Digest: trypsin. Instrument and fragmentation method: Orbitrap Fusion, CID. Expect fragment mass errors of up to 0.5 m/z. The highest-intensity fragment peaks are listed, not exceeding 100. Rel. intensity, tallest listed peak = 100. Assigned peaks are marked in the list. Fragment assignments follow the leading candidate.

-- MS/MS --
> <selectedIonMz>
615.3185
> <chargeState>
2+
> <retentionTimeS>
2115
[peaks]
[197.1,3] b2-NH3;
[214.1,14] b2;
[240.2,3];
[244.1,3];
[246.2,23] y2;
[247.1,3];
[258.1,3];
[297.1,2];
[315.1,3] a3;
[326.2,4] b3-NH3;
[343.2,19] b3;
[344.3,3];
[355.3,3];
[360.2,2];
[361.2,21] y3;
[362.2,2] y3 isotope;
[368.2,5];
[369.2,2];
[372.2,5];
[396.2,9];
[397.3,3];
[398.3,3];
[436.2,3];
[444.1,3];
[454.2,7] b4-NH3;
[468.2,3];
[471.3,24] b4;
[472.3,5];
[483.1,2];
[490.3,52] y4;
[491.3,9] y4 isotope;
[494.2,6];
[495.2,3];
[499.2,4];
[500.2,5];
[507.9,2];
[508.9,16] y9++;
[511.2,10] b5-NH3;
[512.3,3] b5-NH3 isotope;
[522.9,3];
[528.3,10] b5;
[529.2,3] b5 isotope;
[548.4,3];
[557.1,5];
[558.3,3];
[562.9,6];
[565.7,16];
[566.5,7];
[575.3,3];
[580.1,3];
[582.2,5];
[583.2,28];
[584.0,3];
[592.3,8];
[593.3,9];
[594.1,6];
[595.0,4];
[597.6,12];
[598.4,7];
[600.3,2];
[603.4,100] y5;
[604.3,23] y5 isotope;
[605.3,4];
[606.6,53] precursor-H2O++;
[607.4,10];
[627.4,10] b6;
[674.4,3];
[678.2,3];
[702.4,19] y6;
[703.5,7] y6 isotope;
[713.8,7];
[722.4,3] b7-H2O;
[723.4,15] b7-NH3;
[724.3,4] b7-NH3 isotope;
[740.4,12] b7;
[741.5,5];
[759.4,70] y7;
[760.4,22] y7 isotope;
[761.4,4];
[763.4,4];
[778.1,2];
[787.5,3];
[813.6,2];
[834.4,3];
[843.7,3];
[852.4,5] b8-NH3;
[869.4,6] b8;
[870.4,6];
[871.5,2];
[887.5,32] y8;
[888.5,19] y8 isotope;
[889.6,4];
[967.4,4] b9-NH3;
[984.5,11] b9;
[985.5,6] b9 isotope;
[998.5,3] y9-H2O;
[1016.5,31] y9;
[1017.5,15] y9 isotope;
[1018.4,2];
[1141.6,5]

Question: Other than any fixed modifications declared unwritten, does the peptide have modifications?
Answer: No.

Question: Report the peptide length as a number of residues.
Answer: It contains 11 residues.

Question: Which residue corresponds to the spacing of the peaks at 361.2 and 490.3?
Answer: The distance between the peaks is 129.1, which fits the residue mass of glutamate (E), 129.0.

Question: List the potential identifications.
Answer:
#1 VNEQGVIEDAR (0.99)

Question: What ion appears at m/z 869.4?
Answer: The peak at m/z 869.4 is assigned to b8, which represents the first 8 residues (VNEQGVIE), charge 1+.

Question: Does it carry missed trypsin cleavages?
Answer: Missed sites: 0.

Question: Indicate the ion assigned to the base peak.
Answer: That's y5 at m/z 603.4, in other words the last 5 residues (IEDAR), charge 1+.